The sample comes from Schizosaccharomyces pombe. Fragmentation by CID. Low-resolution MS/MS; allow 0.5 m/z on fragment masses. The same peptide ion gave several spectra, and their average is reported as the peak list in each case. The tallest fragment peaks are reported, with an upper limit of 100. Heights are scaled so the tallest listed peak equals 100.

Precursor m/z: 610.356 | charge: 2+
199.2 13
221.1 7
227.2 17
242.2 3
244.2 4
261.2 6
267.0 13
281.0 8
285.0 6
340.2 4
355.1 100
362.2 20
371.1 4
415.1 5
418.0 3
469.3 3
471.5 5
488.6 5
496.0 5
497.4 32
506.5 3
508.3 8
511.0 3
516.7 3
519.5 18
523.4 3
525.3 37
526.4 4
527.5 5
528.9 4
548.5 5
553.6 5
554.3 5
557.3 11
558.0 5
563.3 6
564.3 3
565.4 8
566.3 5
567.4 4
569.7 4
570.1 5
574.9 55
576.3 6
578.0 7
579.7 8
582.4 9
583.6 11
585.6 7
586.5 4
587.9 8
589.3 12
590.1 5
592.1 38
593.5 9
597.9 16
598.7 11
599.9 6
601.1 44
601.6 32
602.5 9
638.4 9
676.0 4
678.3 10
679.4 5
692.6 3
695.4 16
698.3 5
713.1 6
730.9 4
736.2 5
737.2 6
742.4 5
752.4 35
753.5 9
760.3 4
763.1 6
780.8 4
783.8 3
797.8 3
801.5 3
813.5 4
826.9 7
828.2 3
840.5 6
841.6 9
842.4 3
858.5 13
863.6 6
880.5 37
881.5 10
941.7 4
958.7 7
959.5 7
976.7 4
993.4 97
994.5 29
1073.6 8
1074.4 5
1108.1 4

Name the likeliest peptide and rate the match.
  IIIQNLYTNK, firm, 99%

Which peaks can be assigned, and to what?
y2+ (261.2), y3+ (362.2), y4+ (525.3), y5+ (638.4), y6+ (752.4), y7+ (880.5), y8+ (993.4), y8++ (497.4), b2+ (227.2), b3+ (340.2), b5+ (582.4), b6+ (695.4), b7+ (858.5), b8+ (959.5), b9+ (1073.6), b5-NH3+ (565.4), b7-H2O+ (840.5), a2+ (199.2), p-H2O++ (601.1), y4+ isotope (526.4), y6+ isotope (753.5), y7+ isotope (881.5), y8+ isotope (994.5), b9+ isotope (1074.4)

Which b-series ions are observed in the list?
b2, b3, b5, b6, b7, b8 and b9.

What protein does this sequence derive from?
Uncharacterized oxidoreductase C16H5.14c (SPBC16H5.14c, Q1MTR7), residues 239 to 248.

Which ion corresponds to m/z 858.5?
m/z 858.5 corresponds to b7+, i.e. the first 7 residues (IIIQNLY), charge 1+.